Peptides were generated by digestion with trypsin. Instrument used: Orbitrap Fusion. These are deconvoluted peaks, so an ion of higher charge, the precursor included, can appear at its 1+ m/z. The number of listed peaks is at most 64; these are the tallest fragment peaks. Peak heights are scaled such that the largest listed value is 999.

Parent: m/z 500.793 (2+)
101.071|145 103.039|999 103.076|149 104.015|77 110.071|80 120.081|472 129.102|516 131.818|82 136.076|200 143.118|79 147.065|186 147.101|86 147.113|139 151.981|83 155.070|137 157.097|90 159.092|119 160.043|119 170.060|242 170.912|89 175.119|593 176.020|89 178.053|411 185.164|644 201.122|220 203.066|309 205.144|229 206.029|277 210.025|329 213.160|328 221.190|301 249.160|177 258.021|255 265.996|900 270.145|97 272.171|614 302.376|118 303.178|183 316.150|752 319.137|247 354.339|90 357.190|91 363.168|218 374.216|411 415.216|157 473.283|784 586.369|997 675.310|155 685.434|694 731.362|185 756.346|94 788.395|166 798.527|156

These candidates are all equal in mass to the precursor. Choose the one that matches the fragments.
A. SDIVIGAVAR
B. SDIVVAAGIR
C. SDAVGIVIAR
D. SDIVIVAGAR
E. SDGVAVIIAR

Answer: D
Counting the matched b and y ions gives 8 for A, 7 for B, 3 for C, 10 for D and 3 for E.

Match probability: 99%
Ions assigned: 175.119 y1 +R | 303.178 y3 +GA | 374.216 y4 +A | 473.283 y5 +V | 586.369 y6 +I | 685.434 y7 +V | 798.527 y8 +I | 203.066 b2 +SD | 316.150 b3 +I | 415.216 b4 +V | 357.190 y4-NH3